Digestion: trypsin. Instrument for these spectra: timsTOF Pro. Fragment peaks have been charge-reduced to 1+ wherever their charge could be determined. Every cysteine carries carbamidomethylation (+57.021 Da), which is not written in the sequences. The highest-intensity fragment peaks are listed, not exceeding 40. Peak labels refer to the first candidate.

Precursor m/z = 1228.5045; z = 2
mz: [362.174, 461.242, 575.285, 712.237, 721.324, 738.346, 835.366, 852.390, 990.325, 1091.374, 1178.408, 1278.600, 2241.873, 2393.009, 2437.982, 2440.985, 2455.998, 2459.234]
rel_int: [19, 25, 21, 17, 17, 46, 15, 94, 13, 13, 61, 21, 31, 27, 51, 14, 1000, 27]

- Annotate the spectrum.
  362.174 b(3), 461.242 b(4), 575.285 b(5), 712.237 y(5), 721.324 b(6)-NH3, 738.346 b(6), 835.366 b(7)-NH3, 852.390 b(7), 990.325 y(7), 1091.374 y(8), 1178.408 y(9), 1278.600 b(11), 2241.873 y(18), 2455.998 prec

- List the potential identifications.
  TIM[Oxidation]VNYNPETVSTDYDM[Oxidation]CDR
Posterior probability: 0.99
Other contenders: none

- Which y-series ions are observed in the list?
  y5, y7, y8, y9 and y18.

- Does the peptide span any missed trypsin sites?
  Count: 0.

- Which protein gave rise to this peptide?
  Multifunctional protein CAD (Cad, B2RQC6), residues 969 to 988.